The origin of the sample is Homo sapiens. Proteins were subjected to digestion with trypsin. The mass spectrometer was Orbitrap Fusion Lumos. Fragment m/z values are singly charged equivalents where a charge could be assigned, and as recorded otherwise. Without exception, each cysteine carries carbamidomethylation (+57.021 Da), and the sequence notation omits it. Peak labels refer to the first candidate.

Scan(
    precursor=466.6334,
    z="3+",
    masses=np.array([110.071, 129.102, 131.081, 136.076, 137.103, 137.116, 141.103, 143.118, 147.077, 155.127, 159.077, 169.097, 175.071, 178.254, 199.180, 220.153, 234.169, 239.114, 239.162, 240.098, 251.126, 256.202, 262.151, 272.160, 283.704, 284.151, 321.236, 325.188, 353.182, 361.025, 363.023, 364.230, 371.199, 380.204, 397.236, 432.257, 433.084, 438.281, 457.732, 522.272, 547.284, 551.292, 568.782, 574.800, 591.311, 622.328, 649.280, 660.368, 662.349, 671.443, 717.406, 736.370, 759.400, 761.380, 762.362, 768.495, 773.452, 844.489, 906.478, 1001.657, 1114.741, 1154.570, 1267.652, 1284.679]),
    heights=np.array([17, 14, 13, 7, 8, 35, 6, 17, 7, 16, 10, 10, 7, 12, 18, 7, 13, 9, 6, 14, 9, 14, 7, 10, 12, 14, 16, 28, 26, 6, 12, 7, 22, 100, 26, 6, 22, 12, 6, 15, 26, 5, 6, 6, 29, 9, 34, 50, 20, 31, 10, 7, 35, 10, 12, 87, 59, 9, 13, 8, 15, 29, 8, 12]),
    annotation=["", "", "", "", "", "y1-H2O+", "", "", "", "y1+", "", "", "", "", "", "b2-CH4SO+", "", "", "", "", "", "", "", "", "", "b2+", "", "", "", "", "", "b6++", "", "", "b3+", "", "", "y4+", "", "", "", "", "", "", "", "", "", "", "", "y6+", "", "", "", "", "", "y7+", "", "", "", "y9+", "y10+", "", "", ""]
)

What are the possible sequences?
M[Oxidation]K[Label:13C(6)15N(2)]LPK[Label:13C(6)15N(2)]PPK[Label:13C(6)15N(2)]PVSK[Label:13C(6)15N(2)] 99%

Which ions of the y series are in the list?
y1, y4, y6, y7, y9 and y10.

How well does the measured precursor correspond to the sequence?
theoretical_mz=466.6333; error=+0.1 ppm.